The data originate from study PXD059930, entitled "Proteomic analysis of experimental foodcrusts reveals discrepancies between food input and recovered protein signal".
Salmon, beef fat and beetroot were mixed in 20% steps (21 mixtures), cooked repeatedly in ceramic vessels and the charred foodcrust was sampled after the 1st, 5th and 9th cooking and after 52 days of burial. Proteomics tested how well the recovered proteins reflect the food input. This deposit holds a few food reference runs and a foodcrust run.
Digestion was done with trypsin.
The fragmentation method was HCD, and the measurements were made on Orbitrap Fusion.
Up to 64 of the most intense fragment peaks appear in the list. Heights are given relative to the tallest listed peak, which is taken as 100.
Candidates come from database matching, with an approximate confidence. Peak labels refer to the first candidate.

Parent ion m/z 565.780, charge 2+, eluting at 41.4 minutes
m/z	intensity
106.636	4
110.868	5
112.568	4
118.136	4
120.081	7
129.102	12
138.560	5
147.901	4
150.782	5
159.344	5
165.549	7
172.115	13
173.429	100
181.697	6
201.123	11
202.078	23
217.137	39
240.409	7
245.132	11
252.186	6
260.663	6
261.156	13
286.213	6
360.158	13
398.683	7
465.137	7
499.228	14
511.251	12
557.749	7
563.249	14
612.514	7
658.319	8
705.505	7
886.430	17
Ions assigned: y2 (261.16), y4 (511.25), y5 (658.32), y7 (886.43), b2 (245.13), b3 (360.16), y1-H2O (129.10), a2 (217.14), imm(F) (120.08)
First choice: MLDLFSYNK
Match probability: 99%
Molecular formula: C52H79N11O15S
Precursor neutral mass: 1129.545 Da